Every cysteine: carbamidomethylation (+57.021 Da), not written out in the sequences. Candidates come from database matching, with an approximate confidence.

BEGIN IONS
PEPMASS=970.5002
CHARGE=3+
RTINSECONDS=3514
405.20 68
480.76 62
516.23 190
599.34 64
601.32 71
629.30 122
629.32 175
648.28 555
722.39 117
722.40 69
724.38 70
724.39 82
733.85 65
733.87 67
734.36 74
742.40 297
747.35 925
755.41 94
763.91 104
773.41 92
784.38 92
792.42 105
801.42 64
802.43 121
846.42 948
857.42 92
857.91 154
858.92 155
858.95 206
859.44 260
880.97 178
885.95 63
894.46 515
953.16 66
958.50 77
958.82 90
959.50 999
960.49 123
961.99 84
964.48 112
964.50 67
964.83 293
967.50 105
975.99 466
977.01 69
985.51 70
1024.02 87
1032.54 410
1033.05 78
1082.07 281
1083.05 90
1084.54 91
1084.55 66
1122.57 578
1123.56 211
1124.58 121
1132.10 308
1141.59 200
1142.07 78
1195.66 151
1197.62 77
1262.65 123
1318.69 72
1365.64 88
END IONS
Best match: EGSLELIDKPIFTTGDAYLVVNEEEK (99%)
PTMs: none; Monoisotopic mass: 2908.4594 Da; Error: +6.7 ppm; Bonds covered: 18 of 25; Source protein: Gelsolin-like domain-containing protein (NEF87_004102, A0ABY6HY72); Organism: Candidatus Lokiarchaeum; Order taken from the database: E1-S3, L4-E5, P10-I11, N22-E23, E24-K26
Explained peaks:
mz,ion
405.20,y3
516.23,b5
601.32,a6
629.32,b6
648.28,y5
722.39,b13^2
724.39,b7-18
733.85,y13^2
742.40,b7
747.35,y6
763.91,b14-18^2
784.38,y14^2
792.42,b15-18^2
801.42,b15^2
846.42,y7
857.42,b8
857.91,y15^2
858.95,b16^2
859.44,b16^2 iso1
885.95,b17-17^2
894.46,b17^2
959.50,y8
964.48,prec-18^3
964.83,prec-17^3
967.50,b9-18
975.99,b18^2
985.51,b9
1024.02,b19-17^2
1032.54,b19^2
1082.07,b20^2
1084.54,y19^2
1122.57,y9
1132.10,y20-18^2
1195.66,b11
1197.62,y21^2
1318.69,y23^2
1365.64,y12

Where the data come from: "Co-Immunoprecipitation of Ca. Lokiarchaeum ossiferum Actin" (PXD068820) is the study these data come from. Sample: Candidatus Lokiarchaeum ossiferum. Experimental condition: material: formaldehyde-crosslinked cell lysate; treatment: anti-Lokiactin antibody pull-down; extract: immunoprecipitation, on-bead digest. The peptides come from proteins digested with trypsin. Recorded on timsTOF HT.